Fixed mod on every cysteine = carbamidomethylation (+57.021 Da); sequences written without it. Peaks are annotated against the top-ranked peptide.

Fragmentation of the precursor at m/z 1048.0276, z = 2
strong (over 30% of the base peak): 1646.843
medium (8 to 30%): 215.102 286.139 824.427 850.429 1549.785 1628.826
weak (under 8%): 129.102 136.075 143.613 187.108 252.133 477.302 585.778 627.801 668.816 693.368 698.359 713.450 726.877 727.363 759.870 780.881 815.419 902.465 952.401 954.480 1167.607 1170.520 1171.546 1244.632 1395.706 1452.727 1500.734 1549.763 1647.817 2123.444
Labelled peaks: y1-18 at 129.102 | Imm-Y at 136.075 | a2 at 187.108 | b2 at 215.102 | internal PPG at 252.133 | b3 at 286.139 | y4 at 477.302 | y6 at 693.368 | y13^2+ at 698.359 | y14^2+ at 726.877 | y16-17^2+ at 815.419 | y13 at 1395.706 | y14 at 1452.727 | y15 at 1549.785 | y16-18 at 1628.826 | y16 at 1646.843
Candidates: {"DVAYPPGPPSNAHVTDTTKK": "good"}
Modifications: none
Calculated monoisotopic mass: 2094.0382 Da
Intensity explained: 71%
Cleavages seen: 8 of 19
Source protein: Titin (Ttn, A2ASS6)
Protein positions: 22457-22476
Organism: Mus musculus
Neutral mass: 2094.041 Da

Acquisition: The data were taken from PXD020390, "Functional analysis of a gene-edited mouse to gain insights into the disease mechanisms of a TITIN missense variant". This sample is of Mus musculus origin. Sample conditions: material: heart. Cleavage enzyme: trypsin. Analysis was carried out on Q Exactive.